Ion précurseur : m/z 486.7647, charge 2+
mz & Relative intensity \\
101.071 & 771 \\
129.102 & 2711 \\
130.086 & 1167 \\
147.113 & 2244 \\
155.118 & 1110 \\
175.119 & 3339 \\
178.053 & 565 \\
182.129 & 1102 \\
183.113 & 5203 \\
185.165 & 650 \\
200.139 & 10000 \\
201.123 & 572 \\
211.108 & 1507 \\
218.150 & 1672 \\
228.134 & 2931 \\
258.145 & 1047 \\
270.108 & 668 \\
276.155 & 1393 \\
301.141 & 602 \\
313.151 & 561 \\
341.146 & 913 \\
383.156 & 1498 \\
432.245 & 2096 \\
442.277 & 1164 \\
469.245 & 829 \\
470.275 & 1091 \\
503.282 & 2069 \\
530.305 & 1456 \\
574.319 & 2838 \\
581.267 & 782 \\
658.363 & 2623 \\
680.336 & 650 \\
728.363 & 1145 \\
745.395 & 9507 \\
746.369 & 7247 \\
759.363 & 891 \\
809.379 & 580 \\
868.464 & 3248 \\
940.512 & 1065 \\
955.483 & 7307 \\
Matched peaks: y_1 = 175.12 | y_4 = 530.31 | y_5 = 658.36 | y_6 = 745.40 | b_2 = 228.13 | y_6-NH3 = 728.36 | b_2-NH3 = 211.11 | a_2 = 200.14 | immonium Q = 101.07
Putative peptide: NLSQQQVR
Confidence: secure, 99%
Close rivals: none in contention
Modifications: none
Calculated mass: 971.5148 Da
Error: +0.0 ppm
Explained intensity: 37%
Cleavages seen: 4 of 7
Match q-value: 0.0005
Precursor neutral mass: 971.515 Da
Stretches of unproven order: N1-L2, Q5-V7

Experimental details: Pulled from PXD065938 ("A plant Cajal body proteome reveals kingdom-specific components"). organism=Nicotiana benthamiana. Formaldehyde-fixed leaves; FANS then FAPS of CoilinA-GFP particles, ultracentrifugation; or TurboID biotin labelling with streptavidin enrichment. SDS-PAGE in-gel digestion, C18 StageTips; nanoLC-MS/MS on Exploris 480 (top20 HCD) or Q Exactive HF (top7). Experimental condition: material: leaf nuclear fractions and isolated Cajal bodies; extract: fluorescence-activated sorted nuclei and particles, crosslink reversed; method: label-free, Orbitrap Exploris 480, top20 HCD; pooled peak list. Cleavage enzyme: trypsin. Fragment m/z values are singly charged equivalents where a charge could be assigned, and as recorded otherwise.